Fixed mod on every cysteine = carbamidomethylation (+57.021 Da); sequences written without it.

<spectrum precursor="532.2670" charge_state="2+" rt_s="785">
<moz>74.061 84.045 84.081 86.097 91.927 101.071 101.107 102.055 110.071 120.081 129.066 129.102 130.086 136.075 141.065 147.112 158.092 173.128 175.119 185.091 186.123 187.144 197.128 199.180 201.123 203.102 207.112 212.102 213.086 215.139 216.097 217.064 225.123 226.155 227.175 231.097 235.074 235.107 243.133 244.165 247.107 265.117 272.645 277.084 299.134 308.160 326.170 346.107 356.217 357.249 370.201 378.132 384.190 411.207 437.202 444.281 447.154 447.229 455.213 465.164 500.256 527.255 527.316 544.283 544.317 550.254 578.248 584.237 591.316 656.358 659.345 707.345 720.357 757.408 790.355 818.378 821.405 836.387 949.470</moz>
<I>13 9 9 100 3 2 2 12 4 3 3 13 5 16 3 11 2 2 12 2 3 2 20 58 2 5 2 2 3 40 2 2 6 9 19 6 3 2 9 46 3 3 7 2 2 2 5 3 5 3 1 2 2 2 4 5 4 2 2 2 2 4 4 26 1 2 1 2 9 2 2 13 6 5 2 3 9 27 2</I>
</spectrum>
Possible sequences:
1. ELTEM[Oxidation]SLPK | 0.90
Chemical formula: C45H78N10O17S
Theoretical neutral mass: 1062.5267 Da
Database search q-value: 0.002
Protein match: Chromosomal replication initiator protein DnaA (dnaA, A3DHZ4)
Residues: 391-399
Neutral mass: 1062.519 Da
Identified fragments: 74.06 imm(T), 84.05 imm(E-H2O), 84.08 imm(K-NH3), 86.10 imm(L/I), 101.11 imm(K), 102.06 a1, 129.10 y1-H2O, 130.09 y1-NH3, 147.11 y1, 173.13 internal-SL-CO, 201.12 internal-SL, 203.10 internal-TE-CO, 213.09 internal-TE-H2O, 215.14 a2, 217.06 internal-M[Oxidation]S-H2O, 225.12 b2-H2O, 226.16 y2-H2O, 231.10 internal-TE, 235.07 internal-M[Oxidation]S, 243.13 b2, 244.17 y2, 277.08 internal-EM[Oxidation], 326.17 b3-H2O, 357.25 y3, 378.13 internal-TEM[Oxidation], 411.21 y7(2+), 444.28 y4, 455.21 b4-H2O, 465.16 internal-TEM[Oxidation]S, 527.32 y5-CH4SO, 591.32 y5, 656.36 y6-CH4SO, 720.36 y6, 757.41 y7-CH4SO, 821.41 y7

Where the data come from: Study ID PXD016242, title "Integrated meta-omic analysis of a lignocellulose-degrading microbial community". Sample details: organism: SEM1b microbial consortium (Ruminiclostridium thermocellum, Coprothermobacter proteolyticus, Methanothermobacter thermautotrophicus and others); material: cells from culture; medium: spruce cellulose medium; time: 18 h. The digest was prepared with trypsin. Spectra were recorded on Q Exactive using HCD fragmentation.